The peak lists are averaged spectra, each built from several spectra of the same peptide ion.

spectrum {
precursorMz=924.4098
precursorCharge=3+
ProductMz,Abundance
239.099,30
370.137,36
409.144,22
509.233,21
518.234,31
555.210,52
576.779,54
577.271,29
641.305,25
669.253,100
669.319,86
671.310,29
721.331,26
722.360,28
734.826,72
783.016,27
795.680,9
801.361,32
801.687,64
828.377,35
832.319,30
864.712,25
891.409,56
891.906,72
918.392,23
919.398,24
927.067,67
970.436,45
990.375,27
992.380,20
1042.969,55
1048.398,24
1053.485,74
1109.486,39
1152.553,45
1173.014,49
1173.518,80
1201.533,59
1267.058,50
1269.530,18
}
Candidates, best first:
  DALGHVGASSSAVQGMGQQGTYNQGMGY [90%]
Calculated mass: 2770.2075 Da | Share of listed intensity explained: 70%
Fragment assignments: 239.099 (y(2) +GY), 370.137 (y(3) +M), 555.210 (y(5) +QG), 669.253 (y(6) +N), 832.319 (y(7) +Y), 990.375 (y(9) +GT), 1053.485 (b(12)), 1152.553 (b(13) +V), 576.779 (b(13)(2+)), 669.319 (b(15)(2+) +QG), 734.826 (b(16)(2+) +M), 891.409 (b(19)(2+) +GQQ), 970.436 (b(21)(2+) +GT), 1173.014 (b(24)(2+) +YNQ), 1201.533 (b(25)(2+) +G), 1267.058 (b(26)(2+) +M), 409.144 (y(4)-18), 518.234 (b(12)-18(2+)), 1042.969 (b(22)-18(2+)), 918.392 (precursor-18(3+)), 577.271 (b(13)(2+) M+1), 891.906 (b(19)(2+) M+1), 1173.518 (b(24)(2+) M+1)

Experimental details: Source species: Zea mays. For these spectra the fragmentation method was CID.